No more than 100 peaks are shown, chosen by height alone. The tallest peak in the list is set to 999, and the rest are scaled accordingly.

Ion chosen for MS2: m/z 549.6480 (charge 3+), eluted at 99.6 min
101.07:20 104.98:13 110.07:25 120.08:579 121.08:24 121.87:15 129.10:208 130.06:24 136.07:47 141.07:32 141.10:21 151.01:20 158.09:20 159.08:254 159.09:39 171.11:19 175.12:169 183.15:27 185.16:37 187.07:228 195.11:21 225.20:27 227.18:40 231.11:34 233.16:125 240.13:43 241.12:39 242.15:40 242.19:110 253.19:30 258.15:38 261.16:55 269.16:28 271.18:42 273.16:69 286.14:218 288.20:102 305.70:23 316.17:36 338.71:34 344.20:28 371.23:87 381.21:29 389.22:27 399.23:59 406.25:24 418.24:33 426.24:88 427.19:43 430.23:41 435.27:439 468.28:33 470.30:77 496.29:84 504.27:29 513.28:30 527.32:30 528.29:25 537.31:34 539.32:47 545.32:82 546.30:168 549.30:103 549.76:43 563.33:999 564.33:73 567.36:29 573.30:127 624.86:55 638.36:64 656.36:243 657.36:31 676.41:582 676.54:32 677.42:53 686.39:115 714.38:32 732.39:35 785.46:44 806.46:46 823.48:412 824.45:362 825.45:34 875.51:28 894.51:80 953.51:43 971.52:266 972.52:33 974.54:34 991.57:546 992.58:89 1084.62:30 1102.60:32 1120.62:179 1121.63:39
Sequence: DAVLKEPAFLQFLR
Estimated probability: 0.99
Also possible: nothing close
Calculated mass: 1645.9192 Da | Error: +1.8 ppm | From protein: C2H2-type domain-containing protein (TGME49_228070, S8G6G0) | Protein positions: 3339-3352 | Organism: Toxoplasma gondii | Residues the ladder does not order: D1-A2
Explained peaks:
101.07: imm. Q
120.08: imm. F
121.08: imm. F M+1
158.09: y1-NH3
159.08: a2
171.11: int(AV)
175.12: y1
187.07: b2
233.16: int(FL-CO)
242.15: int(LQ)
242.19: int(LK)
258.15: a3
261.16: int(FL)
271.18: y2-NH3
286.14: b3
288.20: y2
316.17: int(PAF)
338.71: y5++
371.23: a4
381.21: b4-H2O
389.22: int(FLQ)
399.23: b4
418.24: y3-NH3
426.24: int(KEPA)
435.27: y3
468.28: int(LKEP)
470.30: int(VLKE)
496.29: y8++
527.32: b5
545.32: y4-H2O
546.30: y4-NH3
563.33: y4
564.33: y4 M+1
624.86: y10++
638.36: b6-H2O
656.36: b6
657.36: b6 M+1
676.41: y5
677.42: y5 M+1
806.46: y6-NH3
823.48: y6
824.45: b8
894.51: y7
953.51: b9-H2O
971.52: b9
972.52: b9 M+1
974.54: y8-NH3
991.57: y8
992.58: y8 M+1
1102.60: y9-H2O
1120.62: y9
1121.63: y9 M+1

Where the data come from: Material from Toxoplasma gondii ME49 was analysed. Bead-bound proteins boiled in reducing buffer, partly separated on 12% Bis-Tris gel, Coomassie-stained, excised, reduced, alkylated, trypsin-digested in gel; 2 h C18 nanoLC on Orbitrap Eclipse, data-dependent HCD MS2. Experimental condition: strain: ME49; extract: in-gel tryptic digest. The protease used was trypsin. For these measurements the instrument was Orbitrap Eclipse.